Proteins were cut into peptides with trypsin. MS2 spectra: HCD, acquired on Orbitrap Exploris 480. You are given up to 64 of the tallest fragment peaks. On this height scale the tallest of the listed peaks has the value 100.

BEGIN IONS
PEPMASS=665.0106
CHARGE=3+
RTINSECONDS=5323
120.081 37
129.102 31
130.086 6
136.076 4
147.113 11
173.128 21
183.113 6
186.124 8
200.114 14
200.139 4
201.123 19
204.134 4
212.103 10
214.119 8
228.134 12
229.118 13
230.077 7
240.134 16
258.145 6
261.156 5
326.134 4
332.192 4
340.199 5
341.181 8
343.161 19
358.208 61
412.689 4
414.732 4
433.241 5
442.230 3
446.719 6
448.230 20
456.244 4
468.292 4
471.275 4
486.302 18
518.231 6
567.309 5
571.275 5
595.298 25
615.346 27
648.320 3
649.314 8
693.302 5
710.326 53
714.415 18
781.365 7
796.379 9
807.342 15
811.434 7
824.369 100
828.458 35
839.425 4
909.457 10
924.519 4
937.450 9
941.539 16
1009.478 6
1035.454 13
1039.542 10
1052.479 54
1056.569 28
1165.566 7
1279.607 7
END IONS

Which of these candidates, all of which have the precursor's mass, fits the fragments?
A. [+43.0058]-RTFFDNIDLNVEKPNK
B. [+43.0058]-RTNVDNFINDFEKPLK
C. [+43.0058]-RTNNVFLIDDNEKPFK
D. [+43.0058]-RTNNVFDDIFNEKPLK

A fits best. Matched b and y fragment ions: 21 for A, 2 for B, 2 for C and 2 for D.

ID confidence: 85%
What each peak is:
  824.369 b6
  358.208 y3
  1052.479 b8
  710.326 b5
  120.081 Imm-F
  828.458 y7
  129.102 y1-H2O
  1056.569 y9
  615.346 y5
  595.298 b4
  448.230 b3
  343.161 internal DNI
  201.123 internal ID-CO
  714.415 y6
  486.302 y4
  941.539 y8
  240.134 internal EK-H2O
  807.342 b6-NH3
  200.114 b1
  229.118 internal ID
  1035.454 b8-NH3
  228.134 internal NI
  147.113 y1
  909.457 a7
  212.103 internal PN
  1039.542 y9-NH3
  937.450 b7
  796.379 a6
  214.119 internal NV
  341.181 y3-NH3
  186.124 internal NV-CO
  230.077 internal DN
  811.434 y7-NH3
  1279.607 b10
  1165.566 b9
  518.231 b8-NH3^2
  258.145 internal EK
  130.086 y1-NH3
  261.156 y2
  693.302 b5-NH3
  340.199 y3-H2O
  200.139 internal NI-CO
  412.689 b6^2
  414.732 y7^2
  471.275 y8^2
  468.292 y4-H2O
  924.519 y8-NH3
  456.244 internal NIDL
  442.230 internal DLNV